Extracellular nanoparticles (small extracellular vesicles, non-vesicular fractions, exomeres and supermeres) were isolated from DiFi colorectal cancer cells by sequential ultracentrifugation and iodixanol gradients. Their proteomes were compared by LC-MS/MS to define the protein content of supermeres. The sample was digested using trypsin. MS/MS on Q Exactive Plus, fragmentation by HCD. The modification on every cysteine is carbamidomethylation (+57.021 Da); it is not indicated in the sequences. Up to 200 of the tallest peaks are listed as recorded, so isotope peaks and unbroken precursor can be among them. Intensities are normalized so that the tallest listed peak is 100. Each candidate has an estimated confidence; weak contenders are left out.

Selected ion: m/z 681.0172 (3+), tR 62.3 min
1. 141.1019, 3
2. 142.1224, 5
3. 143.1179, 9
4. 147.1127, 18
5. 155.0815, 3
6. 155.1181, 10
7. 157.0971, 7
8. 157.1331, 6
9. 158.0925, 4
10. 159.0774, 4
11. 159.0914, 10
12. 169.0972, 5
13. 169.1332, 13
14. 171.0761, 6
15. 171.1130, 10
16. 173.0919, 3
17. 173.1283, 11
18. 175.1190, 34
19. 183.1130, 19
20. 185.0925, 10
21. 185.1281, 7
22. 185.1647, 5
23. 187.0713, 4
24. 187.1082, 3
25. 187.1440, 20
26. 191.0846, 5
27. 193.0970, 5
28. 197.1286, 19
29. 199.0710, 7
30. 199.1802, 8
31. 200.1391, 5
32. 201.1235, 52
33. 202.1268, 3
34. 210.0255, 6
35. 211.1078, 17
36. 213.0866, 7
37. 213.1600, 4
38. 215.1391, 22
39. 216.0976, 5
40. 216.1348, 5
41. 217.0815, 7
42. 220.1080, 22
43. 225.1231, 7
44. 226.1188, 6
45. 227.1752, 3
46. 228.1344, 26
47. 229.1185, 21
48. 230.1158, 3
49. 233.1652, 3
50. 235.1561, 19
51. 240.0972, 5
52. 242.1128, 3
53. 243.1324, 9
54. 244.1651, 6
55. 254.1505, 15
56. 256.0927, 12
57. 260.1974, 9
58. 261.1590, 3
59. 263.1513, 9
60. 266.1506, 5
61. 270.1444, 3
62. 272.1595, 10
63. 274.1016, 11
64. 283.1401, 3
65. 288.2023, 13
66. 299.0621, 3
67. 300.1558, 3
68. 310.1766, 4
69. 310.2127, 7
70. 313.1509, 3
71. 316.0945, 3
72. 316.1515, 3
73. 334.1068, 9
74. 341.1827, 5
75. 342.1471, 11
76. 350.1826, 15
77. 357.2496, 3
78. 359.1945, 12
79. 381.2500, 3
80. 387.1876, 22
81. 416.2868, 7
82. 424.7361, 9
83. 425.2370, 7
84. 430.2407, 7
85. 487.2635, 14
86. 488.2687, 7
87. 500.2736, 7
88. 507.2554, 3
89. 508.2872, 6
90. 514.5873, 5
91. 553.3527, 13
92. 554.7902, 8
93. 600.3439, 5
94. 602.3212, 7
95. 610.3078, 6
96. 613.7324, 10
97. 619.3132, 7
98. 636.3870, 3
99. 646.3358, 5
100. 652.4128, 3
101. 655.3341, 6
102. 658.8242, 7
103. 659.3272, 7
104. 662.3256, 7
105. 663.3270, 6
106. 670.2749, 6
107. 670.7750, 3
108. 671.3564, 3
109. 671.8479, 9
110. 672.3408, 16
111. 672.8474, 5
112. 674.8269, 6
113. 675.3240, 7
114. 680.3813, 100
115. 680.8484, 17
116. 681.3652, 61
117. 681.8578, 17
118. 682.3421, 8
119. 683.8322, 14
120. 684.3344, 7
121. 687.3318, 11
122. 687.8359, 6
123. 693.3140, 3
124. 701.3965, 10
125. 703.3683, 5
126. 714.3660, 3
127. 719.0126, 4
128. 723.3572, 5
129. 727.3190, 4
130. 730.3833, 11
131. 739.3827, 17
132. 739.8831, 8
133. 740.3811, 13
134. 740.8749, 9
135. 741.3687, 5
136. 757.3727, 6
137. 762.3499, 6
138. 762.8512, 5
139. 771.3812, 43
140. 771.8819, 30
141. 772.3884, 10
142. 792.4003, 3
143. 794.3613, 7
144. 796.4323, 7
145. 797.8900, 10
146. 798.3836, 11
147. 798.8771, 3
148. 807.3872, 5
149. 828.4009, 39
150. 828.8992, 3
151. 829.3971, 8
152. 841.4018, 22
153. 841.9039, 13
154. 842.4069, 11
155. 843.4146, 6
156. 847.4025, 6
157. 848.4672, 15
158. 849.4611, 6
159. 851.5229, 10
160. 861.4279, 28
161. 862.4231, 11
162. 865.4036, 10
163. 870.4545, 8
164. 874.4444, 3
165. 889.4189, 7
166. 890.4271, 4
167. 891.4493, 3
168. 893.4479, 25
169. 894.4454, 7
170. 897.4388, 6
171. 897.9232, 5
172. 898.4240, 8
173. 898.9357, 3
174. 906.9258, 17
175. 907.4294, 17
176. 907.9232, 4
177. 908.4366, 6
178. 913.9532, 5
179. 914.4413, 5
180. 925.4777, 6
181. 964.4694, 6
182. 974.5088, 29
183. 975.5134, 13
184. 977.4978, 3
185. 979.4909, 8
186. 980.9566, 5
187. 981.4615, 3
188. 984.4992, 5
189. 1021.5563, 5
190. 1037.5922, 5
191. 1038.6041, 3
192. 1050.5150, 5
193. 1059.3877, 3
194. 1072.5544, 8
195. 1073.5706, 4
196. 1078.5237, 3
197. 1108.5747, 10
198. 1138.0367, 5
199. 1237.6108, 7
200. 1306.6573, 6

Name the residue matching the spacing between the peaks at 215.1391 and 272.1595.
The interval measures 57.0204 and matches glycine (G), residue mass 57.0215.

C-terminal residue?
Arginine, written R.

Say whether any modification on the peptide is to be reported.
Yes. Modification entry: oxidation on M10.

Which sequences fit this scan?
ITGLDPAGPM(+15.99)FEGADIHKR
Certainty: 0.99

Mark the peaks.
158.09: y1-17; 175.12: y1; 187.14: a2; 197.13: b2-18; 215.14: b2; 226.12: int(PAG); 244.17: a3; 254.15: b3-18; 272.16: b3; 300.16: int(ADI); 387.19: int(TGLD); 500.27: b5; 553.35: y4; 610.31: y10^2+; 655.33: y12-64^2+; 658.82: y11^2+; 659.33: y11^2+ isotope; 675.32: p-17^3+; 687.33: y12^2+; 687.84: y12^2+ isotope; 739.38: y14-64^2+; 739.88: y14-64^2+ isotope; 740.38: y14-64^2+ 2nd isotope; 771.38: y14^2+; 771.88: y14^2+ isotope; 772.39: y14^2+ 2nd isotope; 796.43: y7; 913.95: y17^2+; 925.48: y8; 964.47: y18^2+; 1072.55: y9

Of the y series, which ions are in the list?
y1, y4, y7, y8, y9, y10, y11, y12, y14, y17 and y18.

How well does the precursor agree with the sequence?
That is an error of +9.7 ppm, since the calculated m/z is 681.0106.

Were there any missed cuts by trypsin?
Yes, 1: after K18.